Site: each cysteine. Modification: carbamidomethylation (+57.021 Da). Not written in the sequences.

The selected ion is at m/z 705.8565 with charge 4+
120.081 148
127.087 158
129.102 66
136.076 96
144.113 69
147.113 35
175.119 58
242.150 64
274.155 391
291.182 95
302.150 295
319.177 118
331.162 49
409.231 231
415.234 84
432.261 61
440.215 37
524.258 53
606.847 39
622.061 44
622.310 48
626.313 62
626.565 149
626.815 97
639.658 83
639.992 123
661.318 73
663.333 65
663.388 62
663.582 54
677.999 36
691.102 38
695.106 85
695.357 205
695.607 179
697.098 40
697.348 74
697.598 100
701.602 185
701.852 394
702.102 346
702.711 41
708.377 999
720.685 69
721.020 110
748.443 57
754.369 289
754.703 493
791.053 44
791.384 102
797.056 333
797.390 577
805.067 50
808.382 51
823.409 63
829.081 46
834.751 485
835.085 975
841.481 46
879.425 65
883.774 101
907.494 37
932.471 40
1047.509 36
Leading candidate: (+43.01)-KFLQTQDDRPFFLYVAFHDPHR (prob. 0.95)
Modifications: carbamylation on the N-terminus; Chemical formula: C132H186N36O34; Intensity explained: 66%; Cleavages seen: 13 of 21; Taxon: Homo sapiens; Precursor neutral mass: 2819.397 Da; Order not shown by the fragments: D8-V15, P20-H21
Assignments: 120.081 = imm(F) | 136.076 = imm(Y) | 144.113 = a1 | 175.119 = y1 | 291.182 = a2 | 302.150 = b2-NH3 | 319.177 = b2 | 331.162 = y5++ | 409.231 = y3 | 415.234 = b3-NH3 | 432.261 = b3 | 440.215 = y7++ | 524.258 = y4 | 626.313 = y20++++ | 626.565 = y20++++ isotope | 626.815 = y20++++ 2nd isotope | 639.658 = y15+++ | 639.992 = y15+++ isotope | 661.318 = y5 | 677.999 = y16+++ | 701.602 = prec-NH3++++ | 701.852 = prec-NH3++++ isotope | 702.102 = prec-NH3++++ 2nd isotope | 720.685 = y17+++ | 721.020 = y17+++ isotope | 754.369 = y18+++ | 754.703 = y18+++ isotope | 797.056 = y19+++ | 797.390 = y19+++ isotope | 808.382 = y6 | 834.751 = y20+++ | 835.085 = y20+++ isotope | 879.425 = y7 | 883.774 = y21+++

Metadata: Species: Homo sapiens. Sample conditions: clinical group: histologically normal; time: adult; material: adrenal gland; extract: SDS-PAGE gel protein fractionation; method: gel fractionation, LTQ Orbitrap Velos; fraction: 05. Protein digestion was performed with trypsin. The method of fragmentation was HCD.